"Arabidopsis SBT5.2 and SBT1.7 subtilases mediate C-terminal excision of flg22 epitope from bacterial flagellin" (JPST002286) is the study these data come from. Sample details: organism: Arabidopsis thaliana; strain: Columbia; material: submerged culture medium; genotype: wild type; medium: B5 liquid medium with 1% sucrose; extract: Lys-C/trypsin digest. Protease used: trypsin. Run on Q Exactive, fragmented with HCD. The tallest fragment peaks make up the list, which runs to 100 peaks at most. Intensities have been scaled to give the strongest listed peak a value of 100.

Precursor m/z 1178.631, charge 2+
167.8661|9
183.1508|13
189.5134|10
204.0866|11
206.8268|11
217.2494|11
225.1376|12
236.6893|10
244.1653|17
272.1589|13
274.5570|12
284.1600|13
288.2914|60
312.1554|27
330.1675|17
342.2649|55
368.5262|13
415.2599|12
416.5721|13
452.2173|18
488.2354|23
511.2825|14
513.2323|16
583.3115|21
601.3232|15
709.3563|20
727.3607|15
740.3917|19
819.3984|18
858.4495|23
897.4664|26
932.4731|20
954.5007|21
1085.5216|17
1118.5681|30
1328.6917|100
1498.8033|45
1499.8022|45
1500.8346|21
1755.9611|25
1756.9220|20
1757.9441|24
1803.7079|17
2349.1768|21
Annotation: y2 = 244.1653; y7 = 819.3984; y8 = 932.4731; y9 = 1118.5681; y11 = 1328.6917; y13 = 1498.8033; y16 = 1755.9611; b3 = 272.1589; b5 = 488.2354; b6 = 601.3232; b9 = 858.4495; b6-H2O = 583.3115; b8-H2O = 727.3607; b10-H2O = 897.4664; int. LDT-H2O = 312.1554; int. LDT = 330.1675; y13 M+1 = 1499.8022
Possible sequences: {"SALDTLGSLGLPIWLTEVDMPK": "90%"}
Mods: none
Formula: C107H174N24O33S
Calculated mass: 2355.2396 Da
Share of listed intensity explained: 49%
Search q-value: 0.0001
Measured neutral mass: 2355.247 Da
Residues the ladder does not order: S1-L3, D4-T5, G7-L9, G10-L11, P12-I13, T16-M20, P21-K22